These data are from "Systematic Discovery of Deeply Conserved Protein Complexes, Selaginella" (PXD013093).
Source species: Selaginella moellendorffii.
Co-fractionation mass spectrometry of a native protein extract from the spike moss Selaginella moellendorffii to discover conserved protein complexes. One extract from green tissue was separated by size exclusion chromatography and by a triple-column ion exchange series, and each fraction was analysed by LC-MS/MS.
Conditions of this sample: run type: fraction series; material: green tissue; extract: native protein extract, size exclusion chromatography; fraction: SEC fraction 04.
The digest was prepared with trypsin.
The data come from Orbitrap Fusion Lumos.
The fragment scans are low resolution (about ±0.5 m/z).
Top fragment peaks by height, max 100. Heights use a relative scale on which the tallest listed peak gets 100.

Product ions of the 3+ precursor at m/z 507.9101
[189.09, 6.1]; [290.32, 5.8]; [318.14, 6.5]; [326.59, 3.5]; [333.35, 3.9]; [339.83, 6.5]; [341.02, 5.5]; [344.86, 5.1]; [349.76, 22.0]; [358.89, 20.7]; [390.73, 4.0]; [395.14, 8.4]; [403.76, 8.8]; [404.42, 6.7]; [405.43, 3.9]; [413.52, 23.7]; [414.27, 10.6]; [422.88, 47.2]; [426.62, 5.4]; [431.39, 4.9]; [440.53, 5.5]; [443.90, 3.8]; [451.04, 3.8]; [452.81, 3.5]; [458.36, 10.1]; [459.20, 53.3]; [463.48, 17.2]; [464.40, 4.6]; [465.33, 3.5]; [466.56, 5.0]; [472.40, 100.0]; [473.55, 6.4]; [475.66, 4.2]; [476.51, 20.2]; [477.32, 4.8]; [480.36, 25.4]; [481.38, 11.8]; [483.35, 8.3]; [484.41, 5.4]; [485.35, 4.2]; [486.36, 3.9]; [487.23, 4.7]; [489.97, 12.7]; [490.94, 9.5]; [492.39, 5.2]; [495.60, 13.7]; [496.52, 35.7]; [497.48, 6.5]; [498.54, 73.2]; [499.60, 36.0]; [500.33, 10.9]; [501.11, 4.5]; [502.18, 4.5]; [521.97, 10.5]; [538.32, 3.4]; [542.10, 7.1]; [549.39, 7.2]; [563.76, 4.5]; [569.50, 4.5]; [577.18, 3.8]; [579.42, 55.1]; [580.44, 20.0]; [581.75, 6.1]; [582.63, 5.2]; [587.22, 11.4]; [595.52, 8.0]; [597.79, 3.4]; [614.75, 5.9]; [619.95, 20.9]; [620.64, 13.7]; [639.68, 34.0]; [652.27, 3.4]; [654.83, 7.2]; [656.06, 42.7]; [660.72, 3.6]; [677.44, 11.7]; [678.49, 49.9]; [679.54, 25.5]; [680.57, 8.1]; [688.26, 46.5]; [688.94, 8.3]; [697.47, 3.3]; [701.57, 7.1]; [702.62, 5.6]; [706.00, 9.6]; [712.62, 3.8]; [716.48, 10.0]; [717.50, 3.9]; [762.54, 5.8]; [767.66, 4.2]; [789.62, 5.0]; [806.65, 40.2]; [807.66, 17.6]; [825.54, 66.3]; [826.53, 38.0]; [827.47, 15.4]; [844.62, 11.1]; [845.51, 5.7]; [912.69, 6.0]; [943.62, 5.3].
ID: SHQM[Oxidation]SEQVVFWK, 0.99
Mods: oxidation on M4; Formula: C68H100N18O20S; Theoretical neutral mass: 1520.7082 Da; Intensity explained: 37%; Bonds covered: 8 of 11; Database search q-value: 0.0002; Observed mass: 1520.708 Da
Matched peaks: y2 (333.35) | y3 (480.36) | y4 (579.42) | y5 (678.49) | y6 (806.65) | y6 2+ (403.76) | b4 (500.33) | b5 (587.22) | b6 (716.48) | b6 2+ (358.89) | b7 2+ (422.88) | b8 2+ (472.40) | b9 2+ (521.97) | b11 2+ (688.26) | b6-H2O 2+ (349.76) | y4 M+1 (580.44) | y5 M+1 (679.54) | b6 M+1 (717.50) | y6 M+1 (807.66)